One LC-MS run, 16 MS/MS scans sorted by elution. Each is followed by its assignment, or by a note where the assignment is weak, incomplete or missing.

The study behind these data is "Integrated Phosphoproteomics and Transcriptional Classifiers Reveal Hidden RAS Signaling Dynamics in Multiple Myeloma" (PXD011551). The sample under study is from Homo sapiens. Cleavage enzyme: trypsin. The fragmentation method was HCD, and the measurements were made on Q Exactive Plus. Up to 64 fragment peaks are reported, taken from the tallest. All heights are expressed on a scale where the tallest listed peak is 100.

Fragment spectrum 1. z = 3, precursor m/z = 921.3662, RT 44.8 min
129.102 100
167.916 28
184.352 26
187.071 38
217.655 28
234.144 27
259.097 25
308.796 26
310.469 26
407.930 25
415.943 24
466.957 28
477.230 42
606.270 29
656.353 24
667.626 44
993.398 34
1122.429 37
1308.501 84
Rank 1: AKKAEQGS[Phospho]EEEGEGEEEEEEGGESK at M+1 (0.85)
Modified residues: phosphorylation on S8
Order not fixed by the main ion series: A1-E13, G14-E15, G21-E23, S24-K25
Peak annotations: 129.102 is y1-H2O, 1308.501 is y12, 477.230 is y5, 1122.429 is y10, 993.398 is y9, 606.270 is y6, 234.144 is y2

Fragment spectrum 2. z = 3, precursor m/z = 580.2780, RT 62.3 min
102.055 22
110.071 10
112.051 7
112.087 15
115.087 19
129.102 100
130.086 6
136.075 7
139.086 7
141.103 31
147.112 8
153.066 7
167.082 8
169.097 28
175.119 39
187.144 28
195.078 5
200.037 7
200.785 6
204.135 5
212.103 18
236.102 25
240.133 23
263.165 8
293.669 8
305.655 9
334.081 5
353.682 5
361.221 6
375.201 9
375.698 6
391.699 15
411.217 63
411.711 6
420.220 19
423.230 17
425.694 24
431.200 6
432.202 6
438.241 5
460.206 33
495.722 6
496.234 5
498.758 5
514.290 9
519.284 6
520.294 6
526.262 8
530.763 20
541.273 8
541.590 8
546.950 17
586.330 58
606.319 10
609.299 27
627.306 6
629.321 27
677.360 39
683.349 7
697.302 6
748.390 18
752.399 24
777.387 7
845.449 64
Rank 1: ESAKQT[Phospho]PAPAASVTGSR at M+1 (0.75); else ES[Phospho]AKQTPAPAASVTGSR at M+1 (0.25)
Too few site-determining ions to place the modification firmly.
Peak annotations, assuming the first: 845.449 is y9, 677.360 is y7, 175.119 is y1, 240.133 is int. APA, 102.055 is a1, 420.220 is y4, 748.390 is y8, 423.230 is y9^2, 112.087 is imm(R-NH3), 606.319 is y6, 526.262 is b5-H2O, 519.284 is y5, 627.306 is b6-H3PO4, 495.722 is b9^2, 498.758 is y11-NH3^2

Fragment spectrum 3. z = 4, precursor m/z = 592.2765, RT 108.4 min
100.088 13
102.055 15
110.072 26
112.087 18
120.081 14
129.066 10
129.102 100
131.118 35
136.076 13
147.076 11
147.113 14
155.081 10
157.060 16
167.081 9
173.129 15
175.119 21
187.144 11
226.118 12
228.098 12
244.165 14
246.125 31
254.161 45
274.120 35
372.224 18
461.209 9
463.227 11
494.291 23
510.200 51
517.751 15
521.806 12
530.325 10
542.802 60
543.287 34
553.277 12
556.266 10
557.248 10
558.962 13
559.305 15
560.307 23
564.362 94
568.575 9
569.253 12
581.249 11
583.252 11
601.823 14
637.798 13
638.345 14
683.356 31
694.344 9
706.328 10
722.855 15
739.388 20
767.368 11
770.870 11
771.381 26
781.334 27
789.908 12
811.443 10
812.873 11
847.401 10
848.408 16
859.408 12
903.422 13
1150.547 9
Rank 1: no peptide assigned

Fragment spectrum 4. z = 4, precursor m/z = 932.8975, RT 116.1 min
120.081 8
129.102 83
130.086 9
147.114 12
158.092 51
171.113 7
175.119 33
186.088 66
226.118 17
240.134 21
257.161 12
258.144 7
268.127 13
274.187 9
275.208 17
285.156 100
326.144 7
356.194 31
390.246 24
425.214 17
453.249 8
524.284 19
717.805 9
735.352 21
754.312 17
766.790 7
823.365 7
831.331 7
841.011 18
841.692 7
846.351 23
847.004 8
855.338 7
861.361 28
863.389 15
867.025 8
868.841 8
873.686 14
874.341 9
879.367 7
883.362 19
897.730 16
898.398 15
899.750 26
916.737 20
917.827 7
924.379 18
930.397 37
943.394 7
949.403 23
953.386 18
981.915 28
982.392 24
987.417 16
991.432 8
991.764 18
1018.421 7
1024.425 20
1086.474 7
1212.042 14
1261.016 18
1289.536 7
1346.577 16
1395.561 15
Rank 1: NAVASVQNGPGGGPSSSSIGSASKS[Phospho]DESS[Phospho]TEETDKSR at M+1 (0.15); else NAVASVQNGPGGGPSSSSIGSASKSDES[Phospho]S[Phospho]TEETDKSR at M+1 (0.10); else NAVASVQNGPGGGPSSSSIGSASKS[Phospho]DES[Phospho]STEETDKSR at M+1 (0.10); else NAVASVQNGPGGGPSSSSIGSASKS[Phospho]DESST[Phospho]EETDKSR at M+1 (0.05)
Too few site-determining ions to place the modification firmly.
Peak annotations, assuming the first: 285.156 is b3, 186.088 is b2, 158.092 is a2, 175.119 is y1, 356.194 is b4, 981.915 is y18-H3PO4^2, 390.246 is y3, 240.134 is int. VAS-H2O, 735.352 is y6, 524.284 is b6-H2O, 1261.016 is y24-H3PO4^2, 953.386 is y17-H3PO4^2, 425.214 is b5-H2O, 754.312 is y20^3, 1346.577 is y27-H3PO4^2, 1395.561 is y27^2, 873.686 is y24^3, 268.127 is b3-NH3, 257.161 is a3, 874.341 is y15-H3PO4^2, 171.113 is int. AV, 766.790 is y13-H3PO4^2, 258.144 is int. VAS, 1289.536 is b28-H2O^2, 326.144 is int. NGPG

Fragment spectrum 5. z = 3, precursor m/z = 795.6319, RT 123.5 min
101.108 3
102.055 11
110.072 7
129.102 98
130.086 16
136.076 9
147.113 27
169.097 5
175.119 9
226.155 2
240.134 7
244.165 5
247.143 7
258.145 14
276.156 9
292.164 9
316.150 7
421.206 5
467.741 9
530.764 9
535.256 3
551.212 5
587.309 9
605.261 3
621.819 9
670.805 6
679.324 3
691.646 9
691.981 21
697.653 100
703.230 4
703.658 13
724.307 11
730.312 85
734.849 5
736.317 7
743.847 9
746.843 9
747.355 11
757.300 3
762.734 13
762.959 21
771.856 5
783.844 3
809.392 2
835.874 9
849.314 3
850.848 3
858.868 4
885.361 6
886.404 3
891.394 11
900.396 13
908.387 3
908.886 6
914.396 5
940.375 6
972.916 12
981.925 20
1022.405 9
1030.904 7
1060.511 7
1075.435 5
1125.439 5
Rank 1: KYES[Phospho]DEDS[Phospho]LGS[Phospho]SGRVC[Carbamidomethyl]VEK (0.90); else KYES[Phospho]DEDS[Phospho]LGSS[Phospho]GRVC[Carbamidomethyl]VEK (0.05)
Too few site-determining ions to place the modification firmly.
Modified residues: phosphorylation on S4, phosphorylation on S8, phosphorylation on S11 and carbamidomethylation on C16
Order not fixed by the main ion series: K1-Y2, S4-D5, E6-S11, S12-V15, C16-V17
Peak annotations, assuming the first: 129.102 is y1-H2O, 147.113 is y1, 762.959 is parent-H3PO4^3, 130.086 is y1-NH3, 258.145 is y2-H2O, 102.055 is imm(E), 530.764 is y10-H3PO4^2, 467.741 is y8^2, 587.309 is y11-H3PO4^2, 292.164 is b2, 276.156 is y2, 136.076 is imm(Y), 1060.511 is y10-H3PO4, 670.805 is y12-H3PO4^2, 421.206 is b3, 703.230 is b5, 849.314 is b7-H3PO4, 101.108 is a1, 605.261 is b5-H3PO4, 535.256 is y4

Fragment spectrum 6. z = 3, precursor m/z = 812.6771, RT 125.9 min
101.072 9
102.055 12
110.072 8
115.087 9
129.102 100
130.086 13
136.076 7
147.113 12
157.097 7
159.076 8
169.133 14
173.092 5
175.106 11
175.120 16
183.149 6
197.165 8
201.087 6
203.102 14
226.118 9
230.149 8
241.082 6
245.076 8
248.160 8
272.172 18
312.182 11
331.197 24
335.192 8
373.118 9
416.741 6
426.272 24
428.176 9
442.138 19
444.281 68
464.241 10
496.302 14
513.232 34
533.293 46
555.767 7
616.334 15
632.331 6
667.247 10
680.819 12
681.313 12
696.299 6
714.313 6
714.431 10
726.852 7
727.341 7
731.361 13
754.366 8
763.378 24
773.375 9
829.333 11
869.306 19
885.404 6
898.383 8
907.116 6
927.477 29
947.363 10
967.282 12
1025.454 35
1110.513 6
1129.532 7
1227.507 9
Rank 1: TTKIPC[Carbamidomethyl]DS[Phospho]PQSDPVDT[Phospho]PTSTK at M+1 (0.98)
Modified residues: carbamidomethylation on C6, phosphorylation on S8 and phosphorylation on T16
Order not fixed by the main ion series: P5-Q10, S11-D12, P13-V14, P17-T18
Peak annotations: 129.102 is y1-H2O, 444.281 is b4, 533.293 is y5, 1025.454 is y9, 513.232 is y9^2, 927.477 is y9-H3PO4, 426.272 is b4-H2O, 331.197 is b3, 616.334 is y6-H3PO4, 203.102 is b2, 731.361 is y7-H3PO4, 130.086 is y1-NH3, 147.113 is y1, 175.106 is a2, 829.333 is y7, 464.241 is y9-H3PO4^2, 226.118 is int. PQ, 1227.507 is y11, 428.176 is int. PQSD, 373.118 is int. PC[Carbamidomethyl]D, 101.072 is imm(Q), 230.149 is y2-H2O, 248.160 is y2, 335.192 is y3, 157.097 is b3-H2O^2, 1129.532 is y11-H3PO4, 555.767 is b10-H3PO4^2, 714.313 is y6, 696.299 is y6-H2O, 885.404 is b8-H3PO4

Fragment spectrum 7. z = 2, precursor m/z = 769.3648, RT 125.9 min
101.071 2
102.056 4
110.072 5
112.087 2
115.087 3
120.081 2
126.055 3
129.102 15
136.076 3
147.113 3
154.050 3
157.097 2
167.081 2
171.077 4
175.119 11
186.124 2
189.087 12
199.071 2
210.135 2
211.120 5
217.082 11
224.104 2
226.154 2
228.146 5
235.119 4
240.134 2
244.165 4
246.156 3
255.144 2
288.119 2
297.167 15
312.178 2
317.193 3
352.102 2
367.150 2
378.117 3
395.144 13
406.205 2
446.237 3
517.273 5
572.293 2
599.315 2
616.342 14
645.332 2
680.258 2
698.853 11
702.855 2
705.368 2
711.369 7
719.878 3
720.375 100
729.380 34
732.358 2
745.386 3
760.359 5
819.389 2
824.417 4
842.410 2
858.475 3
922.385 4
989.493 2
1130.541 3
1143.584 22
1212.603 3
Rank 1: C[Trioxidation]RSPGMLEPLGSSR (0.85)
Modified residues: trioxidation on C1
Order not fixed by the main ion series: C1-S3, P4-G5, P9-L10, G11-S13
Peak annotations: 1143.584 is y11, 616.342 is y6, 175.119 is y1, 760.359 is parent-H2O^2, 102.056 is imm(E), 922.385 is b8, 858.475 is y8, 1212.603 is y12-H2O, 745.386 is y7, 680.258 is b6, 989.493 is y9, 112.087 is imm(R-NH3), 572.293 is y11^2, 406.205 is y4, 599.315 is y6-NH3

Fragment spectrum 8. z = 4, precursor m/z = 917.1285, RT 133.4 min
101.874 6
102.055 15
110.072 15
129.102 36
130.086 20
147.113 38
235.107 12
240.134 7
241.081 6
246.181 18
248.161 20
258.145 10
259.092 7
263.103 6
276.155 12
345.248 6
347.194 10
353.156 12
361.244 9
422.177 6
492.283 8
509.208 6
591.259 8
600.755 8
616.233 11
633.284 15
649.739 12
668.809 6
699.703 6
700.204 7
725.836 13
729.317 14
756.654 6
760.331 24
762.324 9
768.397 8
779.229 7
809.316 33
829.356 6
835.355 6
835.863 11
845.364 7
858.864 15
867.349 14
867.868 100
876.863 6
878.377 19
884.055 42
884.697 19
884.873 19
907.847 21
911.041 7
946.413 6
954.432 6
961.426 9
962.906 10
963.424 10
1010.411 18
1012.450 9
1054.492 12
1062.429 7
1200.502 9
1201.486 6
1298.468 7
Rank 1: SGSS[Phospho]PKWTHDKYQGDGIVEDEEETM[Oxidation]ENNEEK at M+1 (0.50); else S[Phospho]GSSPKWTHDKYQGDGIVEDEEETM[Oxidation]ENNEEK at M+1 (0.15); else SGSSPKWTHDKY[Phospho]QGDGIVEDEEETM[Oxidation]ENNEEK at M+1 (0.10); else SGS[Phospho]SPKWTHDKYQGDGIVEDEEETM[Oxidation]ENNEEK at M+1 (0.10)
Too few site-determining ions to place the modification firmly.
Peak annotations, assuming the first: 147.113 is y1, 129.102 is y1-H2O, 130.086 is y1-NH3, 1010.411 is y8, 110.072 is imm(H), 633.284 is y5, 102.055 is imm(E), 276.155 is y2, 258.145 is y2-H2O, 962.906 is b17^2, 762.324 is y6, 1012.450 is b18^2, 845.364 is y7-CH4SO, 756.654 is b20^3, 946.413 is y8-CH4SO

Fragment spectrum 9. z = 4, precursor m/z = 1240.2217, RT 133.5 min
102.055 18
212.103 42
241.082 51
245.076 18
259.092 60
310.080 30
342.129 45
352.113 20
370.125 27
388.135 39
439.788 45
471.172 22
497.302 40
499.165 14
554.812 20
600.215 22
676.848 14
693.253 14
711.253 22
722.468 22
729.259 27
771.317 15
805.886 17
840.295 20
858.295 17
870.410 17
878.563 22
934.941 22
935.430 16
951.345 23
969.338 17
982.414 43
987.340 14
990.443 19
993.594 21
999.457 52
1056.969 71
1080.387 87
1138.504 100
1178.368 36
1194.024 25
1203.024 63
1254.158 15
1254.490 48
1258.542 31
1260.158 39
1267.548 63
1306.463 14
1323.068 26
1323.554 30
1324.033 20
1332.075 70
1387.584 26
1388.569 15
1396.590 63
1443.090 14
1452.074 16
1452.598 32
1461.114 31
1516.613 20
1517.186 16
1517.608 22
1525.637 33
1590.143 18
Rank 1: S[Phospho]AAGS[Phospho]EKEEEPEDEEEEEEEEEYDEEEEEEDDDRPPKKPR at M+2 (0.99)
Modified residues: phosphorylation on S1 and phosphorylation on S5
Order not fixed by the main ion series: S1-A3, G4-E10, P11-E15, E30-D31, P35-R40
Peak annotations: 1138.504 is y18^2, 1080.387 is b10-H3PO4, 1056.969 is y17^2, 1332.075 is y21^2, 1396.590 is y22^2, 1267.548 is y20^2, 1203.024 is y19^2, 259.092 is int. EE, 999.457 is y16^2, 241.082 is int. EE-H2O, 439.788 is y7^2, 342.129 is int. PED, 212.103 is b3-H3PO4, 497.302 is y8^2, 388.135 is int. EEE, 1260.158 is y30^3, 1178.368 is b10, 1525.637 is y24^2, 1452.598 is y23-NH3^2, 1258.542 is y20-H2O^2, 1461.114 is y23^2, 310.080 is b3, 1323.554 is y21-NH3^2, 370.125 is int. EEE-H2O, 729.259 is int. PEDEEE, 1387.584 is y22-H2O^2, 1323.068 is y21-H2O^2, 1194.024 is y19-H2O^2, 951.345 is b9-H3PO4, 722.468 is y6, 934.941 is y15^2, 878.563 is y7, 471.172 is int. EPED, 600.215 is int. PEDEE, 711.253 is b13-H3PO4^2, 993.594 is y8, 554.812 is y9^2, 1516.613 is y24-H2O^2, 840.295 is b15-H3PO4^2, 990.443 is y16-H2O^2, 1590.143 is y25^2, 102.055 is imm(E), 245.076 is int. ED, 870.410 is y14^2, 805.886 is y13^2, 969.338 is b17-H3PO4^2, 693.253 is b7-H3PO4, 676.848 is y11^2

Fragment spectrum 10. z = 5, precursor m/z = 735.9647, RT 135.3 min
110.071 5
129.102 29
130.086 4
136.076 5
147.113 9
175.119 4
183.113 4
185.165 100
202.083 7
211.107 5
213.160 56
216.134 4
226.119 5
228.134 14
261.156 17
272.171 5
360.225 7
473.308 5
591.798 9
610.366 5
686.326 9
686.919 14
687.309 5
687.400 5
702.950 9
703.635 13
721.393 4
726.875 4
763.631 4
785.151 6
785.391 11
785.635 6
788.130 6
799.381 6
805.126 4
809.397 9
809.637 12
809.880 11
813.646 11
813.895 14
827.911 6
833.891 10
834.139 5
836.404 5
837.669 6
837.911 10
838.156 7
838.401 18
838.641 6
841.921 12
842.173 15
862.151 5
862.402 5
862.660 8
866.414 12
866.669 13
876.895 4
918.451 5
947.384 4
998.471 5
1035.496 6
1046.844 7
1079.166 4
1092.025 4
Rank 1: LVINSGNGAVEDRKPSGLN[Deamidated]GEAS[Phospho]KSQEM[Oxidation]VHLVNK at M+1 (0.30); else LVINSGN[Deamidated]GAVEDRKPSGLNGEAS[Phospho]KSQEM[Oxidation]VHLVNK at M+1 (0.15); else LVINSGNGAVEDRKPSGLNGEASKS[Phospho]QEM[Oxidation]VHLVNK at M+2 (0.10)
Peak annotations, assuming the first: 185.165 is a2, 213.160 is b2, 129.102 is y1-H2O, 261.156 is y2, 228.134 is int. GAV, 591.798 is y10-H2O^2, 147.113 is y1, 360.225 is y3, 827.911 is y15-H3PO4^2, 610.366 is y5, 473.308 is y4, 110.071 is imm(H), 876.895 is y15^2, 1079.166 is y30^3, 130.086 is y1-NH3

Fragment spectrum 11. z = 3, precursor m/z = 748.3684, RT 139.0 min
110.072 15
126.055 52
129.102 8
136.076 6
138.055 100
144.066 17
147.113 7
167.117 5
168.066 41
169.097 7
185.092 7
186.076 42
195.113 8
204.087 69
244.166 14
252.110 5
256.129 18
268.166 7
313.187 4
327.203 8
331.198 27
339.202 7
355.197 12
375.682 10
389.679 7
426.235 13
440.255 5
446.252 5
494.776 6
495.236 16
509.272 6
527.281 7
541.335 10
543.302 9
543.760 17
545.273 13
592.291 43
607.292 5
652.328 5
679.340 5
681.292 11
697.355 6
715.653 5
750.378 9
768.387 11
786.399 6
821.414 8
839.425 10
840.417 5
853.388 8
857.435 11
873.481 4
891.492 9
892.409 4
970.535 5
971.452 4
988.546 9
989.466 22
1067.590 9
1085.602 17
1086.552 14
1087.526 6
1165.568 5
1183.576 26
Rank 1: unassigned

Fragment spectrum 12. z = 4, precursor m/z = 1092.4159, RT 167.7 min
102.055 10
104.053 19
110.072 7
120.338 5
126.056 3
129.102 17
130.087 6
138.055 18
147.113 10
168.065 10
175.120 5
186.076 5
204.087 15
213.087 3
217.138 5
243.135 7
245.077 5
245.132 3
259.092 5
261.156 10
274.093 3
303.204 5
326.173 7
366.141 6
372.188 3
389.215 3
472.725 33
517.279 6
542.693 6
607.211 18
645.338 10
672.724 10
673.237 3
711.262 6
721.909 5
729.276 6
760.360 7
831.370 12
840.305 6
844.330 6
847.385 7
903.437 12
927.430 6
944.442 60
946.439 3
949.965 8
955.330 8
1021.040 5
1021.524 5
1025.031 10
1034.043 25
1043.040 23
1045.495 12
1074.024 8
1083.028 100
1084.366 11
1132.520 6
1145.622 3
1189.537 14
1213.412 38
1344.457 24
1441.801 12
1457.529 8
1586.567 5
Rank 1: DLHDDDEDEEMLETADGES[Phospho]M[Oxidation]NTEESNQGSTPSDQQQNK at M+2 (0.30); else DLHDDDEDEEMLETADGESM[Oxidation]NTEES[Phospho]NQGSTPSDQQQNK at M+2 (0.30); else DLHDDDEDEEMLETADGESM[Oxidation]NT[Phospho]EESNQGSTPSDQQQNK at M+2 (0.15); else DLHDDDEDEEMLET[Phospho]ADGESM[Oxidation]NTEESNQGSTPSDQQQNK at M+2 (0.05)
Too few site-determining ions to place the modification firmly.
Peak annotations, assuming the first: 944.442 is y8, 1213.412 is b10, 472.725 is y8^2, 1344.457 is b11, 104.053 is imm(M), 607.211 is b10^2, 129.102 is y1-H2O, 1189.537 is y11, 1045.495 is y9, 1084.366 is b9, 645.338 is y5, 102.055 is imm(E), 672.724 is b11^2, 261.156 is y2, 147.113 is y1, 955.330 is b8, 1457.529 is b12, 243.135 is int. LE, 760.360 is y6, 110.072 is imm(H), 847.385 is y7, 1132.520 is y10, 517.279 is y4, 711.262 is b6, 927.430 is y8-NH3, 729.276 is b12^2, 840.305 is b7, 542.693 is b9^2, 844.330 is b14^2, 130.087 is y1-NH3, 1586.567 is b13, 245.077 is int. DE, 217.138 is int. ML-CO, 259.092 is int. EE, 389.215 is y3, 245.132 is int. ML, 372.188 is y3-NH3

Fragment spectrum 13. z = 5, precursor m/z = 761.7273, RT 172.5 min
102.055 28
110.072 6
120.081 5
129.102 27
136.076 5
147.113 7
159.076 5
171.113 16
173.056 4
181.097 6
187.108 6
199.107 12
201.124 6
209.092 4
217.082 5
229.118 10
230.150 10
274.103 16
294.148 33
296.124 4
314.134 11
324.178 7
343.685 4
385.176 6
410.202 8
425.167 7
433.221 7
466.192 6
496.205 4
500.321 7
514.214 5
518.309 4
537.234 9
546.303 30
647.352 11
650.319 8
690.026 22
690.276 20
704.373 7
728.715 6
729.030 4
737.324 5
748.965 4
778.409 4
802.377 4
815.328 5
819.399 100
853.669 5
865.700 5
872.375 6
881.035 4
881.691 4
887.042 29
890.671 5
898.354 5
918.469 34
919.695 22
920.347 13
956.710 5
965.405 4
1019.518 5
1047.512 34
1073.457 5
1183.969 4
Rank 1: REFITGDVEPTDAESEWHS[Phospho]ENEEEEKLAGDM[Oxidation]K at M+1 (0.90); else REFITGDVEPTDAES[Phospho]EWHSENEEEEKLAGDM[Oxidation]K at M+1 (0.05)
Too few site-determining ions to place the modification firmly.
Modified residues: phosphorylation on S19 and oxidation on M31
Order not fixed by the main ion series: R1-F3, P10-T11, A13-E25, G29-D30
Peak annotations, assuming the first: 819.399 is b7, 918.469 is b8, 1047.512 is b9, 294.148 is y2, 546.303 is b4, 102.055 is imm(E), 129.102 is y1-H2O, 919.695 is y23^3, 274.103 is int. TGD, 171.113 is int. PT-CO, 199.107 is int. PT, 647.352 is b5, 314.134 is int. PTD, 229.118 is int. VE, 230.150 is y2-CH4SO, 537.234 is y5, 650.319 is y6, 410.202 is b7^2, 433.221 is b3, 147.113 is y1, 704.373 is b6, 324.178 is b5^2, 872.375 is y15-H3PO4^2, 201.124 is int. VE-CO, 110.072 is imm(H), 466.192 is y4, 181.097 is int. PT-H2O, 120.081 is imm(F), 217.082 is int. TD, 1073.457 is y18-H3PO4^2, 853.669 is y21^3, 514.214 is int. PTDAE, 815.328 is y20^3, 1019.518 is a9, 159.076 is int. TG, 173.056 is int. GD, 778.409 is y7, 518.309 is a4, 296.124 is int. PTD-H2O, 343.685 is b6-H2O^2, 802.377 is b7-NH3

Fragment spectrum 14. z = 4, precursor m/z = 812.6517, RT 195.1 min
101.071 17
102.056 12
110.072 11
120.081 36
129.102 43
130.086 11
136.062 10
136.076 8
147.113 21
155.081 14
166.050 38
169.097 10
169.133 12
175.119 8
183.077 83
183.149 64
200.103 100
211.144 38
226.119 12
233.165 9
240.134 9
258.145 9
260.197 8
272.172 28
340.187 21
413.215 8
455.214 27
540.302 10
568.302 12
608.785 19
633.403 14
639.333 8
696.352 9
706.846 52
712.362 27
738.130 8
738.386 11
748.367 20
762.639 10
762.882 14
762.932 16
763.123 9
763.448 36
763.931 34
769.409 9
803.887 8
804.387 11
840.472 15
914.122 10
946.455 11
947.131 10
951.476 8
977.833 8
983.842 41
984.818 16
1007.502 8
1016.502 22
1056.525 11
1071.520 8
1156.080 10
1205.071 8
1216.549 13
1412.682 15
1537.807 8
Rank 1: AQPLEDLAGLKELFQT[Phospho]PVC[Carbamidomethyl]TDKPTTHEK at M+1 (0.90)
Modified residues: phosphorylation on T16 and carbamidomethylation on C19
Order not fixed by the main ion series: A1-Q2, P3-L4, E5-A8, G9-T16, P17-V18, T20-K22, P23-T25, H26-E27
Peak annotations: 200.103 is b2, 183.077 is b2-NH3, 183.149 is int. PL-CO, 706.846 is y12^2, 129.102 is y1-H2O, 211.144 is int. PL, 120.081 is imm(F), 712.362 is y6, 455.214 is int. PLED, 1016.502 is y26^3, 147.113 is y1, 340.187 is int. PLE, 748.367 is y13-H3PO4^2, 608.785 is y10^2, 101.071 is imm(Q), 1412.682 is y12, 1216.549 is y10, 102.056 is imm(E), 568.302 is int. PLEDL, 226.119 is int. QP, 130.086 is y1-NH3, 946.455 is y24^3, 110.072 is imm(H), 1056.525 is y9, 1156.080 is y20-H3PO4^2, 258.145 is y2-H2O, 1205.071 is y20^2, 413.215 is y3, 1007.502 is b18-NH3^2, 639.333 is int. PLEDLA

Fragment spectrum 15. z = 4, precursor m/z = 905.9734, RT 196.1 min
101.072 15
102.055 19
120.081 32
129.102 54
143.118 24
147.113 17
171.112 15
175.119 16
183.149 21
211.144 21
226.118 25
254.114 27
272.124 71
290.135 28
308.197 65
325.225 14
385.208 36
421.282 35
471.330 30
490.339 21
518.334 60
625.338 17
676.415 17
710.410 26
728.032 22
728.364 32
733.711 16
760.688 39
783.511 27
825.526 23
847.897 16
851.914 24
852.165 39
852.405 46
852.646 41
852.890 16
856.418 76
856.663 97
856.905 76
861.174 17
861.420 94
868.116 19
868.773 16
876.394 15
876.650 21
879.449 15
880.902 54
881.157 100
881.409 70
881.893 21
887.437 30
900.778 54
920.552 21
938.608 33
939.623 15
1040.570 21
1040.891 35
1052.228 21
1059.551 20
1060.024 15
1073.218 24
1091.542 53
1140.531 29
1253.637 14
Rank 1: TSTLPPLPLPPLLPGDDDM[Oxidation]DS[Phospho]PKETLPSKPVKK at M+1 (0.85)
Modified residues: oxidation on M19 and phosphorylation on S21
Order not fixed by the main ion series: T1-T3, P5-L7, P8-L9, P10-L13, P14-S21, P22-L26, P27-K29, P30-K32
Peak annotations: 272.124 is b3-H2O, 308.197 is int. LPP, 518.334 is int. PPLPL, 900.778 is y24^3, 129.102 is y1-H2O, 1091.542 is y20-H3PO4^2, 760.688 is y20^3, 385.208 is b4-H2O, 421.282 is int. LPPL, 471.330 is y4, 1140.531 is y20^2, 290.135 is b3, 783.511 is y7, 710.410 is b7, 1073.218 is y29^3, 920.552 is b9, 102.055 is imm(E), 676.415 is y12^2, 147.113 is y1, 325.225 is int. KPV

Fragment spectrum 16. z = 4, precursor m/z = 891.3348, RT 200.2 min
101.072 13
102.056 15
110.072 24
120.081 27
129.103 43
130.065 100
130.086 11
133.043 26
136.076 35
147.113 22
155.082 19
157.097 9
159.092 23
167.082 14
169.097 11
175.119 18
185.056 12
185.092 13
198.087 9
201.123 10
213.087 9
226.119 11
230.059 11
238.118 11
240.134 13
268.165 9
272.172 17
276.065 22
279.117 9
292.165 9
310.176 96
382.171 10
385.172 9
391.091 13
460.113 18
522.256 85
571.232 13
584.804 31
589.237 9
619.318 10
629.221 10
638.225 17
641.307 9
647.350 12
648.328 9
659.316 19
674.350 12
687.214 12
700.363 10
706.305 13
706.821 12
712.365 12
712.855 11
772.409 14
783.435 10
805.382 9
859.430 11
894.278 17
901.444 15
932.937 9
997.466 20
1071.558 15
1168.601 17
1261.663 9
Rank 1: C[Carbamidomethyl]DDS[Phospho]PRT[Phospho]PSNT[Phospho]PSAEADWS[Phospho]PGLELHPDYK (0.60); else C[Carbamidomethyl]DDS[Phospho]PRT[Phospho]PS[Phospho]NTPSAEADWS[Phospho]PGLELHPDYK (0.30); else C[Carbamidomethyl]DDS[Phospho]PRTPS[Phospho]NT[Phospho]PSAEADWS[Phospho]PGLELHPDYK (0.05)
Too few site-determining ions to place the modification firmly.
Peak annotations, assuming the first: 310.176 is y2, 522.256 is y4, 129.103 is y1-H2O, 136.076 is imm(Y), 584.804 is y10^2, 133.043 is a1, 110.072 is imm(H), 159.092 is imm(W), 147.113 is y1, 276.065 is b2, 997.466 is y18-H3PO4^2, 155.082 is int. PG, 659.316 is y5, 460.113 is b4-H3PO4, 894.278 is b7-H3PO4, 1168.601 is y10, 901.444 is y7, 102.056 is imm(E), 167.082 is int. PS-H2O, 391.091 is b3, 185.092 is int. PS, 687.214 is b11-H3PO4^2, 647.350 is int. PGLELH, 130.086 is y1-NH3, 619.318 is y11-H3PO4^2, 385.172 is int. PSAE, 268.165 is int. PGL, 213.087 is int. PD, 805.382 is y14-H3PO4^2, 292.165 is y2-H2O, 641.307 is y5-H2O, 157.097 is int. PS-CO